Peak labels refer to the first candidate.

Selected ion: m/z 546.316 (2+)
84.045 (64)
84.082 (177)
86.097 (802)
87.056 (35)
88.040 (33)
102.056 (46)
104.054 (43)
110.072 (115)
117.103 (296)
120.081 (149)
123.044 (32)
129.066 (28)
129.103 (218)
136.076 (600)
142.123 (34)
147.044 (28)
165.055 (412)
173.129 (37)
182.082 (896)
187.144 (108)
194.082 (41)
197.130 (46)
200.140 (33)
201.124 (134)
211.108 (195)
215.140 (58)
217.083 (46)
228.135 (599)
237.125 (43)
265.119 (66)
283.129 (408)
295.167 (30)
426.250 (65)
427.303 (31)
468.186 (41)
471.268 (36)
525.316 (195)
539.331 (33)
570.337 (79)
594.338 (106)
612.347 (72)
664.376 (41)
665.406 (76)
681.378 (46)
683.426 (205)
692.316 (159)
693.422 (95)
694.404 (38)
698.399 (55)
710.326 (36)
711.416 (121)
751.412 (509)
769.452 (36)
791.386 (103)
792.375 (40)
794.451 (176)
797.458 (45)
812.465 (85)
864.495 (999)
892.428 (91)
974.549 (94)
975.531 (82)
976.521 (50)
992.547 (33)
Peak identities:
| m/z | ion |
|---|---|
| 182.08 | y1+ |
| 295.17 | y2+ |
| 664.38 | y5+ |
| 751.41 | y6+ |
| 864.50 | y7+ |
| 992.55 | y8+ |
| 228.14 | b2+ |
| 698.40 | b6+ |
| 797.46 | b7+ |
| 974.55 | y8-H2O+ |
| 975.53 | y8-NH3+ |
| 211.11 | b2-NH3+ |
| 681.38 | b6-NH3+ |
| 200.14 | a2+ |
| 173.13 | IS-CO internal |
| 201.12 | IS internal |
| 471.27 | ISNR internal |
| 84.05 | imm Q-NH3 |
| 86.10 | imm L/I |
| 87.06 | imm N |
| 136.08 | imm Y |
Likeliest peptide: VQISNRVLY - 0.99
Chemical formula: C49H82N14O14 | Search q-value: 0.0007 | Protein: RalA-binding protein 1 (RALBP1, Q15311) | Taxon: Homo sapiens | Residues whose order the peaks leave open: N5-R6

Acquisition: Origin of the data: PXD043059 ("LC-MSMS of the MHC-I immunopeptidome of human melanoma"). The material is from Homo sapiens. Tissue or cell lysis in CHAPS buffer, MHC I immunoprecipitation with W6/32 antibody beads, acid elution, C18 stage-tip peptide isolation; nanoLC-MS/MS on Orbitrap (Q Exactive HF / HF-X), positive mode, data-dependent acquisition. The sample: extract: MHC class I immunoprecipitated peptides. Digestion enzyme: none used.